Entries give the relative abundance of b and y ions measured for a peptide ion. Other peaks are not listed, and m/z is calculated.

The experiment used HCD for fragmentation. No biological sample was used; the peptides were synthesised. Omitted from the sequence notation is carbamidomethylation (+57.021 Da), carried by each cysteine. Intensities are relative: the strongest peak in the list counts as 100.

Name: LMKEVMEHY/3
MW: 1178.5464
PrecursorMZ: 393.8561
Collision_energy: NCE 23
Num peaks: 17
182.081 8 y_1+
245.132 2 b_2+
251.638 1 b_4++
290.115 3 y_4++
301.173 1 b_5++
319.140 6 y_2+
448.183 10 y_3+
468.218 30 y_7++
499.744 3 b_8++
502.269 5 b_4+
533.738 100 y_8++
579.223 18 y_4+
601.338 5 b_5+
678.292 6 y_5+
807.334 16 y_6+
861.421 1 b_7+
935.429 3 y_7+

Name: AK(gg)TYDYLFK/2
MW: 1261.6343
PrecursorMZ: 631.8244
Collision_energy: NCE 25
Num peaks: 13
147.113 10 y_1+
294.181 13 y_2+
314.182 25 b_2+
407.265 4 y_3+
415.230 9 b_3+
570.329 10 y_4+
596.306 20 y_8++
685.356 7 y_5+
693.320 4 b_5+
848.419 19 y_6+
949.467 100 y_7+
969.468 13 b_7+
1116.536 6 b_8+

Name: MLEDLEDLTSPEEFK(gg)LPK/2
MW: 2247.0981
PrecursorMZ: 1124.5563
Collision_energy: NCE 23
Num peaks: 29
147.113 2 y_1+
244.166 64 y_2+
245.132 5 b_2+
357.250 22 y_3+
374.174 4 b_3+
489.201 14 b_4+
599.388 9 y_4+
602.285 17 b_5+
731.328 17 b_6+
746.456 10 y_5+
846.355 28 b_7+
875.499 5 y_6+
880.459 6 y_14++
937.973 9 y_15++
959.439 36 b_8+
1002.494 10 y_16++
1002.977 15 b_16++
1059.036 3 y_17++
1060.487 35 b_9+
1101.594 100 y_8+
1147.519 16 b_10+
1188.626 81 y_9+
1289.674 66 y_10+
1402.758 17 y_11+
1502.657 3 b_13+
1517.785 21 y_12+
1646.827 13 y_13+
1759.911 2 y_14+
1891.863 3 b_15+

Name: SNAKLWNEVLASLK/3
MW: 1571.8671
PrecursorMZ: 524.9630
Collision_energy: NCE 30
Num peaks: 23
147.113 7 y_1+
260.197 8 y_2+
266.179 4 y_5++
347.229 15 y_3+
350.692 3 b_6++
401.214 15 b_4+
407.714 6 b_7++
418.266 36 y_4+
437.256 2 y_8++
472.235 9 b_8++
514.298 17 b_5+
521.769 3 b_9++
530.295 3 y_9++
531.350 100 y_5+
630.419 51 y_6+
650.885 2 y_11++
700.378 14 b_6+
759.461 26 y_7+
814.421 7 b_7+
873.504 18 y_8+
943.463 17 b_8+
1042.532 3 b_9+
1059.583 6 y_9+